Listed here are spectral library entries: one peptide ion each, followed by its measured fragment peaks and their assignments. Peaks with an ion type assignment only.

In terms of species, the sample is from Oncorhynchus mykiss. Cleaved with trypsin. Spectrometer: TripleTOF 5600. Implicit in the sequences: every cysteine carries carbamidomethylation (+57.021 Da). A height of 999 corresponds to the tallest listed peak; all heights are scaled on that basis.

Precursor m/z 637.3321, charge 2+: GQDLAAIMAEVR
201.12 59 internal DL-28
203.09 21 internal MA
229.12 81 internal DL
244.09 36 internal QD
256.17 35 internal LAA
274.19 131 y2
284.09 113 b3-17
301.12 294 b3
332.12 36 internal MAE
357.18 31 internal QDL
371.19 52 internal DLAA
386.20 73 y3-17
397.17 60 b4-17
403.23 39 y3
414.19 32 b4
457.24 70 y4-17
467.22 18 b5-18
468.21 28 b5-17
474.26 117 y4
485.23 60 b5
539.24 21 b6-17
556.28 40 b6
588.28 34 y5-17
605.31 357 y5
641.37 21 a7
669.37 28 b7
718.39 403 y6
789.43 999 y7
843.44 18 y8-17
860.46 948 y8
956.51 18 y9-17
973.55 255 y9
1088.56 683 y10
Certainty: firm, 99%

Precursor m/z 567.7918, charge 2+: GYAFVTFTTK
221.09 527 b2
248.17 116 y2
292.13 174 b3
496.28 263 y4
597.31 350 y5
696.40 310 y6
843.48 999 y7
914.49 727 y8
Certainty: firm, 99%

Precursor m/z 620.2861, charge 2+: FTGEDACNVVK
221.13 241 a2
231.11 75 b2-18
249.12 109 b2
288.13 97 b3-18
345.25 54 y3
374.15 65 internal CNV
435.19 65 b4
459.29 43 y4
602.29 54 y5-17
805.38 252 y7
934.44 141 y8
991.45 999 y9
1092.50 177 y10
Certainty: firm, 99%

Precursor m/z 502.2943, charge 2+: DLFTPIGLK
201.12 741 a2
229.12 145 b2
317.21 73 y3
376.18 44 b3
379.23 28 y7-18(2+)
381.25 48 internal PIGL
430.30 24 y4
527.36 426 y5
556.28 14 b5-18
610.39 32 y6-18
628.41 430 y6
757.47 105 y7-18
758.46 19 y7-17
775.47 999 y7
Certainty: firm, 99%